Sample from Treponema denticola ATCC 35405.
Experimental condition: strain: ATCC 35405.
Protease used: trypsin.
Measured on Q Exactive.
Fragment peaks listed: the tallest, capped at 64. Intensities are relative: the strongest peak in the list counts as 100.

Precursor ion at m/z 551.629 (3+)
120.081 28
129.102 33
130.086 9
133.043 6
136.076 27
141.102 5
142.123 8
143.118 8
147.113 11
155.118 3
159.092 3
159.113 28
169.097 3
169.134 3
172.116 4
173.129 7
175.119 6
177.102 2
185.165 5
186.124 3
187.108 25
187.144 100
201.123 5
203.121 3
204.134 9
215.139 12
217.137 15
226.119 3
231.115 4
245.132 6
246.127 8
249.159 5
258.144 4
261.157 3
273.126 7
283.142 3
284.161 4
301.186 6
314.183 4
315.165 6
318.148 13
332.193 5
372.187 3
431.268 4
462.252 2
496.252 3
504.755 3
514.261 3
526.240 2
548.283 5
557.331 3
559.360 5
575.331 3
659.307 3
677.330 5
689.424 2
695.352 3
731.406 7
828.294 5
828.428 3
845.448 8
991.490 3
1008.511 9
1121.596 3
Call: TISVMLYNGDKVQGK, probability 99%
Modifications: none; Formula: C72H121N19O23S; Intensity explained: 63%; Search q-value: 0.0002; Source protein: Trypsin domain/PDZ domain protein (TDE_2300, Q73KB9); Location: 145-159; Species: Treponema denticola; Observed mass: 1651.865 Da; Residues whose order the peaks leave open: T1-I2, S3-M5, G9-D10, K11-V12
Fragment ions:
187.144	a2
129.102	y1-18
136.076	imm. Y
187.108	y2-17
217.137	internal ML-28
318.148	internal SVM
215.139	b2
147.113	y1
130.086	y1-17
204.134	y2
1008.511	y9
845.448	y8
731.406	y7
173.129	internal IS-28
245.132	internal ML
315.165	y3-17
332.193	y3
201.123	internal IS
559.360	y5
314.183	y3-18
284.161	b3-18
231.115	internal VM
1121.596	y10
203.121	internal VM-28
991.490	y9-17
828.428	y8-17
504.755	y9^2
186.124	y2-18